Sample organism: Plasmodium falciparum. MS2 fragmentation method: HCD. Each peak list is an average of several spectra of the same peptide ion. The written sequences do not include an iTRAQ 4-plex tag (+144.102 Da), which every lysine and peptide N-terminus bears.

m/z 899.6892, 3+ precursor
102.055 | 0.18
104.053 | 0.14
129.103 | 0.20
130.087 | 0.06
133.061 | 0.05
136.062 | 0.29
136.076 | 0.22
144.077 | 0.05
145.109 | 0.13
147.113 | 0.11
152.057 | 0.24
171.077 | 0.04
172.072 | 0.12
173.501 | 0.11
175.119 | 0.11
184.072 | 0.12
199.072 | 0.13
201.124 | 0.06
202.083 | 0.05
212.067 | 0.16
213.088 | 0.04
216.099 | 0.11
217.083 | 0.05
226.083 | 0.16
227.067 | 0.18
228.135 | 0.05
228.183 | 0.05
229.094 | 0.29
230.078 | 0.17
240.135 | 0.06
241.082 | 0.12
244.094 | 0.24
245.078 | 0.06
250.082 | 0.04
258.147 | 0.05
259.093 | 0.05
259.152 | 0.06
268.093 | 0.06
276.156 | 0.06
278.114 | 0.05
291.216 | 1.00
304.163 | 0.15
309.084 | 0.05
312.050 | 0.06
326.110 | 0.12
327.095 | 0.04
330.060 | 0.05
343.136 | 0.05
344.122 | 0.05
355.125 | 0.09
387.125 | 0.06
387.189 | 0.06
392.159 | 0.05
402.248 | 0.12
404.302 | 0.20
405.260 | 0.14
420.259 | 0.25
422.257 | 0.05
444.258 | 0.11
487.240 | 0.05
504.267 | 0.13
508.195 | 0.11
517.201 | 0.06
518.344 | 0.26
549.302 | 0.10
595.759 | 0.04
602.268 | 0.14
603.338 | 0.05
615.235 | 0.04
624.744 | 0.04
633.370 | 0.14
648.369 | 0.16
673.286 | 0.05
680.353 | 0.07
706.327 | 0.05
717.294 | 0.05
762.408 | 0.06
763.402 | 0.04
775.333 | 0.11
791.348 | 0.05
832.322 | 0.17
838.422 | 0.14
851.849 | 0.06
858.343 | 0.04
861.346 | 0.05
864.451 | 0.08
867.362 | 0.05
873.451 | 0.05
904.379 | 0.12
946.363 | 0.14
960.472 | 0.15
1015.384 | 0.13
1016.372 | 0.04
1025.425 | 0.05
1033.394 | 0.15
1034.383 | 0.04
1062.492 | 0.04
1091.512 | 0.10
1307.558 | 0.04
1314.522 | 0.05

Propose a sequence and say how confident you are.
NNNDDDNSMTNEMS(ph)EEDNIK (prob. 0.95)

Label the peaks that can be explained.
102.06 immonium E, 104.05 immonium M, 145.11 cleaved tag, 259.15 b1, 291.22 y1, 344.12 int(NND), 404.30 y2, 487.24 b3, 518.34 y3, 602.27 b4, 633.37 y4, 717.29 b5, 762.41 y5, 763.40 y5 M+1, 832.32 b6, 873.45 y6-H2O, 946.36 b7, 960.47 y7-H3PO4, 1015.38 b8-H2O, 1016.37 b8-NH3, 1033.39 b8, 1034.38 b8 M+1, 1091.51 y8-H3PO4

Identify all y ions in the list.
y1, y2, y3, y4 and y5.